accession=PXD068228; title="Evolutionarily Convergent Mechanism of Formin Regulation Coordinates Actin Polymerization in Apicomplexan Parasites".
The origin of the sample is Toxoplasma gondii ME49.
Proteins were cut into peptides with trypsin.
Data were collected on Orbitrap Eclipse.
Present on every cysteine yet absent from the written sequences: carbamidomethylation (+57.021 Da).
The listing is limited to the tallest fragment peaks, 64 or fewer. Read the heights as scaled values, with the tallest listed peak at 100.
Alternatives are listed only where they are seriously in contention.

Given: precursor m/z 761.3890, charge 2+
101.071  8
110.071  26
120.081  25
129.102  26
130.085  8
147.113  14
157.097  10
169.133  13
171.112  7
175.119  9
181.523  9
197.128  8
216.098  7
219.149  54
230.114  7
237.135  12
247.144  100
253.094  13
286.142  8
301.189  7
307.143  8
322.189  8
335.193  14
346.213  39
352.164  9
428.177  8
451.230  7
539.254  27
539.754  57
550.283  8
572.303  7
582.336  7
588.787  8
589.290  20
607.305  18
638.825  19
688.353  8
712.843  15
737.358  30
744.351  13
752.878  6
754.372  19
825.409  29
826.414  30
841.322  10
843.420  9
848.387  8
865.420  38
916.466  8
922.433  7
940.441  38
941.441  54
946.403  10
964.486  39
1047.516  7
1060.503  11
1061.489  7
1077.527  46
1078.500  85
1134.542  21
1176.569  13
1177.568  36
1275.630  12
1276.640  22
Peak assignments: imm. Q = 101.071, imm. H = 110.071, imm. F = 120.081, y1-H2O = 129.102, y1-NH3 = 130.085, y1 = 147.113, internal SQ = 216.098, a2 = 219.149, internal VH = 237.135, b2 = 247.144, internal HD = 253.094, y3 = 335.193, b3 = 346.213, internal VHD = 352.164, internal VVHD = 451.230, y10²⁺ = 539.254, y5 = 550.283, b5 = 582.336, y11²⁺ = 588.787, y6-H2O = 589.290, y6 = 607.305, prec-NH3²⁺ = 752.878, y7 = 754.372, y8 = 825.409, y8 13C = 826.414, y9-H2O = 922.433, y9 = 940.441, y11 = 1176.569, y12 = 1275.630
Peptide call: FVVVHDAFGSQSTK
Chance of being right: 0.99
Monoisotopic mass: 1520.7623 Da | Error: +0.7 ppm | Matched intensity: 48% | Bond coverage: 10 of 13 | Organism: Toxoplasma gondii